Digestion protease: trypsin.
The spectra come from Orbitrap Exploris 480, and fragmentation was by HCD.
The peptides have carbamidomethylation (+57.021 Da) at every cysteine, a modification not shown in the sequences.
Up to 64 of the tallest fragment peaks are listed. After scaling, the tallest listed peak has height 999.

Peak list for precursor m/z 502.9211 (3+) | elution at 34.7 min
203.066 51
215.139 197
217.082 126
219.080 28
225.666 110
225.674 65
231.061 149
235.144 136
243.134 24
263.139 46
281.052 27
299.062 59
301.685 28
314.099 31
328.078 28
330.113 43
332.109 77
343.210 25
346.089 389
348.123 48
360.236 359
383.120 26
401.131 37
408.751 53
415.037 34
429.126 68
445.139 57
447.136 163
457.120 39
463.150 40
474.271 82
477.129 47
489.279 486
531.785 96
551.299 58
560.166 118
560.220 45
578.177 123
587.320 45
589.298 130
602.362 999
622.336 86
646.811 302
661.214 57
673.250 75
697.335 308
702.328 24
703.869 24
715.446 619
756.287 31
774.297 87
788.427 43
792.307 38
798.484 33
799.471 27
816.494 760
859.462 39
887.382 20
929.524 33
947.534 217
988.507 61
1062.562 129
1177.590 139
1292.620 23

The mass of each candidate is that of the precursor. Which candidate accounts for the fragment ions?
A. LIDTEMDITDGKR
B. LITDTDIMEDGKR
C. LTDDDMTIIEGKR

The peptide is LTDDDMTIIEGKR (C).

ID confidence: very high
Assignments:
- y5, 602.362
- y7, 816.494
- y6, 715.446
- y4, 489.279
- int. DDD, 346.089
- y3, 360.236
- y12(2+), 697.335
- y11(2+), 646.811
- y8, 947.534
- b2, 215.139
- int. TDDD, 447.136
- int. DD, 231.061
- y10, 1177.590
- y10(2+), 589.298
- y9, 1062.562
- int. TD, 217.082
- y9(2+), 531.785
- b7-H2O, 774.297
- y8(2+), 474.271
- int. TDD, 332.109
- b6-H2O, 673.250
- y7(2+), 408.751
- int. DD-CO, 203.066
- int. DMT, 348.123
- int. DDDM, 477.129
- b5, 560.220
- int. DMT-H2O, 330.113
- int. DDMT, 463.150
- b7, 792.307
- y7-H2O, 798.484
- y8-H2O, 929.524
- int. TDD-H2O, 314.099
- y5(2+), 301.685
- y7-NH3, 799.471
- y3-NH3, 343.210
- int. IE, 243.134
- y11, 1292.620
- b8-H2O, 887.382